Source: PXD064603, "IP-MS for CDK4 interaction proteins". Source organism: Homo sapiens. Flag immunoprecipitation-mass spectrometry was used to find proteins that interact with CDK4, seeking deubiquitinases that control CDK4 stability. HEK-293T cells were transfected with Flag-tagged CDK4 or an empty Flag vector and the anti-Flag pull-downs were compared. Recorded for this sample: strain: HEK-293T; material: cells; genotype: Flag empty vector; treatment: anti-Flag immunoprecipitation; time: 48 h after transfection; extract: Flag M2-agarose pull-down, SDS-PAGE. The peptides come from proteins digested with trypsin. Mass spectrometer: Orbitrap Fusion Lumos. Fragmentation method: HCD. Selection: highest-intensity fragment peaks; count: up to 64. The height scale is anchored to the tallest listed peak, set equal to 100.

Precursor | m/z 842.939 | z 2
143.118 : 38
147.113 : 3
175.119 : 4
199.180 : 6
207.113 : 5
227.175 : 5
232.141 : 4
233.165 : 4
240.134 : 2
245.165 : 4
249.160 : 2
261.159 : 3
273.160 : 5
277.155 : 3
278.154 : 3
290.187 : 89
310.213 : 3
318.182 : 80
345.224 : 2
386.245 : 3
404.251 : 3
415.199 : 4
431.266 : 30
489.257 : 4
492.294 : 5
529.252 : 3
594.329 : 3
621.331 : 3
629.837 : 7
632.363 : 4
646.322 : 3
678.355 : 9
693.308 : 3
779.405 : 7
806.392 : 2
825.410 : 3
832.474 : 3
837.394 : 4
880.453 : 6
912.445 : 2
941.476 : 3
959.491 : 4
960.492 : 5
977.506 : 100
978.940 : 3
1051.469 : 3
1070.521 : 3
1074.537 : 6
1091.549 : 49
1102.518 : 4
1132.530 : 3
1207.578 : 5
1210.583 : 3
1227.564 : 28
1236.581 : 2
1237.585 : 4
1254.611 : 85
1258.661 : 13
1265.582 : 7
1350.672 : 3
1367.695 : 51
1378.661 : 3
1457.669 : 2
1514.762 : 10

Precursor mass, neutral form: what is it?
1683.863 Da, which is the difference m/z − 1.00728 multiplied by 2.

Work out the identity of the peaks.
143.118 a1, 175.119 y1, 232.141 y2, 233.165 internal FI-CO, 249.160 internal IY-CO, 261.159 internal FI, 277.155 internal IY, 290.187 a2, 318.182 b2, 345.224 y3, 431.266 b3, 489.257 y9(2+), 492.294 y4, 594.329 b4, 621.331 y5, 678.355 y6, 779.405 y7, 880.453 y8, 959.491 y9-H2O, 960.492 y9-H2O 13C, 977.506 y9, 1091.549 y10, 1237.585 y11-NH3, 1254.611 y11, 1350.672 y12-NH3, 1367.695 y12, 1514.762 y13

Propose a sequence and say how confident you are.
(+57.02)-LFIYNPTTGEFLGR - 0.85

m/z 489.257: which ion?
m/z: 489.257 | Ion: y9(2+) | Description: the last 9 residues (PTTGEFLGR), charge 2+

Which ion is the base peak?
m/z 977.506 is y9: the last 9 residues (PTTGEFLGR), charge 1+.

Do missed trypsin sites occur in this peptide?
None.

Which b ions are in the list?
b2, b3 and b4.